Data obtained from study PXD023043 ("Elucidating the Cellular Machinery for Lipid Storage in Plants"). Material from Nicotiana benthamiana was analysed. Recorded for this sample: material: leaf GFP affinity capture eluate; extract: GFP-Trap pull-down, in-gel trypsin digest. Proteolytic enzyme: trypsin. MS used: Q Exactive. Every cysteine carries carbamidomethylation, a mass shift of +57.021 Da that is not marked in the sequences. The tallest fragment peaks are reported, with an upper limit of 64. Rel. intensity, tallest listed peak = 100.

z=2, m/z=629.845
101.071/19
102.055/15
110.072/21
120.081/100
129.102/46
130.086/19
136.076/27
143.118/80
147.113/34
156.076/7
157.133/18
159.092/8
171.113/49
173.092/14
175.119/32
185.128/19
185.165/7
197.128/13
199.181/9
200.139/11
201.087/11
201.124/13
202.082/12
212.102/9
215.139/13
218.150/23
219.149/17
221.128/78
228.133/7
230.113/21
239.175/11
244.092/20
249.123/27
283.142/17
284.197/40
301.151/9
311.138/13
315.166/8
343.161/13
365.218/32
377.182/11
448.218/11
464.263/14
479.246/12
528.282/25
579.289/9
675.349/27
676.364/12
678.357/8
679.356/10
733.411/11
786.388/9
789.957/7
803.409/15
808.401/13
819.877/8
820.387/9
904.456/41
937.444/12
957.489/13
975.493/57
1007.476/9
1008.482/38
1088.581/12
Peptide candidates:
1. GLIATQFYFAK	99%
Elemental formula: C62H91N13O15 | Theoretical neutral mass: 1257.6758 Da | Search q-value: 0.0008
Fragment matches: 101.071 immonium Q, 120.081 immonium F, 129.102 y1-18, 130.086 y1-17, 136.076 immonium Y, 143.118 a2, 147.113 y1, 157.133 int IA-28, 171.113 b2, 173.092 int AT, 185.128 int IA, 200.139 y2-18, 201.124 y2-17, 212.102 int TQ-18, 218.150 y2, 230.113 int TQ, 283.142 int FY-28, 284.197 b3, 301.151 int ATQ, 311.138 int FY, 365.218 y3, 377.182 int TQF, 448.218 int ATQF, 479.246 y8-18^2, 528.282 y4, 675.349 y5, 786.388 y6-17, 803.409 y6, 904.456 y7, 957.489 y8-18, 975.493 y8, 1088.581 y9